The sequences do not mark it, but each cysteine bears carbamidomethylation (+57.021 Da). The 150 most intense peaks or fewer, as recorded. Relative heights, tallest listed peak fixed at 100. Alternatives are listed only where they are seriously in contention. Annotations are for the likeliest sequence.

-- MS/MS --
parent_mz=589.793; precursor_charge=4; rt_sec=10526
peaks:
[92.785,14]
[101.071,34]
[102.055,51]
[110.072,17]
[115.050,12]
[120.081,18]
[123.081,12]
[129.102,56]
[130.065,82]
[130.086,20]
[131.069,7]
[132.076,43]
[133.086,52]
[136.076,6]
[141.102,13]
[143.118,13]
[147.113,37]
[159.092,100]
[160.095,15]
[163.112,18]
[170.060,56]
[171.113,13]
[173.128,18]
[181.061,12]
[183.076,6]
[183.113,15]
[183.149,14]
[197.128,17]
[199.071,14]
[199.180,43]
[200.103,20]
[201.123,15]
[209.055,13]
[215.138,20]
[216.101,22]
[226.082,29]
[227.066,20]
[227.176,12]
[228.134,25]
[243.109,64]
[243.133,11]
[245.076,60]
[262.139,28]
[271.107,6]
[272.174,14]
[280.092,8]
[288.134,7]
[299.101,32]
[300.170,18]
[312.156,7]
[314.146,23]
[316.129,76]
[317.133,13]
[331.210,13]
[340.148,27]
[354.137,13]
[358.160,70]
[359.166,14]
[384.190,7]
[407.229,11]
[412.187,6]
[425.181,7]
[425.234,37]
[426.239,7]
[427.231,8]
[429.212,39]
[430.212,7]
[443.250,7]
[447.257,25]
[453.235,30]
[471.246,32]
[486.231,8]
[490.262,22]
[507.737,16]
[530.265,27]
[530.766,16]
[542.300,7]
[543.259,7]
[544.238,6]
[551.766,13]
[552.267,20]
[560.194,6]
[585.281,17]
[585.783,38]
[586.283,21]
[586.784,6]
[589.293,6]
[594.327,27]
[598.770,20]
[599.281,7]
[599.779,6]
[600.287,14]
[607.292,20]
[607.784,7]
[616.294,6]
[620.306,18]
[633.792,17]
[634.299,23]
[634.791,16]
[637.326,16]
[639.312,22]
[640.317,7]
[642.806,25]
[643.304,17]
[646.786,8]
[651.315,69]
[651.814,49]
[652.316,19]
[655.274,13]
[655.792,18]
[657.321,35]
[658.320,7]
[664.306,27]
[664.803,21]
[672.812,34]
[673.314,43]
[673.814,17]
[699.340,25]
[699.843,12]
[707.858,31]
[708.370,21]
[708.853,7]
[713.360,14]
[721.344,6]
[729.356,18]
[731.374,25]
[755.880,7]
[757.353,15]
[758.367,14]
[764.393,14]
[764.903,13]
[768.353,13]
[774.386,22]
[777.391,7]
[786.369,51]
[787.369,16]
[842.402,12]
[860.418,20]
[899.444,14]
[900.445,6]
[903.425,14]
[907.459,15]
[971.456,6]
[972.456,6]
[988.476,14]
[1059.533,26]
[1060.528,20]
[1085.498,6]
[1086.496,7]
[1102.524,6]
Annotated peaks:
* 147.113 = y1 +K
* 262.139 = y2 +D
* 490.262 = y4 +GK(carb)
* 637.326 = y5 +F
* 774.386 = y6 +H
* 903.425 = y7 +E
* 1102.524 = y9 +AQ
* 551.766 = y9++
* 672.812 = y11++ +NQ
* 729.356 = y12++ +L
* 245.076 = b2 +ED
* 358.160 = b3 +L
* 471.246 = b4 +I
* 657.321 = b5 +W
* 786.369 = b6 +E
* 899.444 = b7 +L
* 860.418 = b14++
* 129.102 = y1-H2O
* 130.086 = y1-NH3
* 620.306 = y5-NH3
* 757.353 = y6-NH3
* 507.737 = y8-NH3++
* 1085.498 = y9-NH3
* 543.259 = y9-NH3++
* 607.292 = y10-NH3++
* 664.306 = y11-NH3++
* 777.391 = y13-NH3++
* 227.066 = b2-H2O
* 340.148 = b3-H2O
* 453.235 = b4-H2O
* 639.312 = b5-H2O
* 768.353 = b6-H2O
* 102.055 = a1
* 443.250 = a4
* 758.367 = a6
* 585.281 = precursor-H2O++++
* 314.146 = internal NQA
* 427.231 = internal LNQA
* 429.212 = internal IWE
* 101.071 = Q immonium
* 110.072 = H immonium
* 120.081 = F immonium
* 159.092 = W immonium
* 160.095 = W immonium M+1
* 359.166 = b3 M+1
* 430.212 = internal IWE M+1
* 640.317 = b5-H2O M+1
* 658.320 = b5 M+1
* 664.803 = y11-NH3++ M+1
* 673.314 = y11++ M+1
* 673.814 = y11++ M+2
* 787.369 = b6 M+1
* 900.445 = b7 M+1
* 1086.496 = y9-NH3 M+1
Assignment: EDLIWELLNQAQEHFGK(carb)DK (confidence 99%)
Calculated monoisotopic mass: 2355.1495 Da | Bond coverage: 14 of 18 | Observed mass: 2355.143 Da

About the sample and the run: Sample species: Homo sapiens. Protease: trypsin. How were the ions fragmented? By HCD.